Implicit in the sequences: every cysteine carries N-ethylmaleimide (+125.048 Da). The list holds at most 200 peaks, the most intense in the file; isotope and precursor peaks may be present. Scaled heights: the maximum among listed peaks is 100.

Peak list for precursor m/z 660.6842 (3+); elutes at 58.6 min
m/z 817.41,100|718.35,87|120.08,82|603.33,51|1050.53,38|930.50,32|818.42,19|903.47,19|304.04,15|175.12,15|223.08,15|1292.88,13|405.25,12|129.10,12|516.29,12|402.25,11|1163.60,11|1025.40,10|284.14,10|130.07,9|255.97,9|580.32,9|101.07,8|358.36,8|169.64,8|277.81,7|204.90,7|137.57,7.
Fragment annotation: 817.41 = y8, 718.35 = y7, 120.08 = imm F, 603.33 = y6, 1050.53 = b8, 930.50 = y9, 818.42 = y8 13C, 903.47 = b7, 175.12 = y1, 405.25 = b3, 516.29 = y5, 402.25 = y4, 284.14 = int. PW, 101.07 = imm Q
Top hit: KLYPWSQFIVDSNGVAR
Chance of being right: 0.99
Alternative assignments: nothing close
Modifications: none | Chemical formula: C92H138N24O25 | Calculated mass: 1979.0265 Da | Share of listed intensity explained: 78% | Backbone bonds with an ion: 9 of 16 | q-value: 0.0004 | Measured neutral mass: 1979.031 Da | Order not fixed by the main ion series: K1-Y3, P4-Q7, G14-A16

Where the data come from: Species sampled: Escherichia coli. Sample conditions: material: periplasmic proteins; medium: M9 medium; mixed: unlabeled and 15N-labeled cells; fraction: 7. Enzyme used for proteolysis: trypsin. The instrument in this experiment was Q Exactive; ions were fragmented by HCD.